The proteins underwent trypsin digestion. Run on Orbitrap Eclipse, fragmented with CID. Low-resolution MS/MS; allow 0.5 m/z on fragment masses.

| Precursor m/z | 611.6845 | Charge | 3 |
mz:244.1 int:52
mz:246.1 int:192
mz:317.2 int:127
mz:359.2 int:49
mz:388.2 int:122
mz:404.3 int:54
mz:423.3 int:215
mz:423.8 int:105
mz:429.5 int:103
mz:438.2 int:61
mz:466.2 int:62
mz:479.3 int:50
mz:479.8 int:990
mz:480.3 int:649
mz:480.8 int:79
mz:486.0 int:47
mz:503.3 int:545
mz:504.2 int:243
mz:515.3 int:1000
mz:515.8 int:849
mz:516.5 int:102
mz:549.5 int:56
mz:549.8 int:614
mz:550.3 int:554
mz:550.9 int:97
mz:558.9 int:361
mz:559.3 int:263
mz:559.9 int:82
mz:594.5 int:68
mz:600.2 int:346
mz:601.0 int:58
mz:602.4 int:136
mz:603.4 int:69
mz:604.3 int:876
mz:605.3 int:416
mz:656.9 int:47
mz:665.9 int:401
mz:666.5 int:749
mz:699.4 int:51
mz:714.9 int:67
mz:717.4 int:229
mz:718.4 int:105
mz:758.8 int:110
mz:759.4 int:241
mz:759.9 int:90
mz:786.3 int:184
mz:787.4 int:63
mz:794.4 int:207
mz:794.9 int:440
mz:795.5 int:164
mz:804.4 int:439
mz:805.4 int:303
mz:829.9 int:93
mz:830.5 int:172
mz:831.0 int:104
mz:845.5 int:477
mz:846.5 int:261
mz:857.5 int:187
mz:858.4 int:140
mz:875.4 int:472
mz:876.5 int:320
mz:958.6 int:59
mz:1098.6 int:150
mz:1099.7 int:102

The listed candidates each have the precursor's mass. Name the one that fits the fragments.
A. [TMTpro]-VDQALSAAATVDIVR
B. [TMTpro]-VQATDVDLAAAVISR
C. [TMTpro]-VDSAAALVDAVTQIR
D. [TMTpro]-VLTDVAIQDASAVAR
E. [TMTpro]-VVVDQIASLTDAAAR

Option E. Matched b and y ions: 4 for A, 3 for B, 2 for C, 6 for D and 17 for E.

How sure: 99%
Assigned peaks: 515.3 [b7++] | 604.3 [y6] | 549.8 [b8-H2O++ or y11-H2O++] | 503.3 [b2 or y5] | 845.5 [b5] | 875.4 [y9] | 794.9 [b13++] | 804.4 [y8] | 605.3 [y6 13C] | 665.9 [y13++ or b10++] | 558.9 [y11++ or b8++] | 876.5 [y9 13C] | 846.5 [b5 13C] | 759.4 [b12++] | 717.4 [y7 or b4] | 423.3 [b5++] | 246.1 [y2] | 857.5 [y9-H2O] | 830.5 [b14++] | 1098.6 [b8-H2O or y11-H2O] | 602.4 [b3] | 317.2 [y3] | 388.2 [y4] | 429.5 [y9-H2O++] | 603.4 [b3 13C] | 438.2 [y9++] | 958.6 [b6] | 404.3 [b1] | 359.2 [y7++]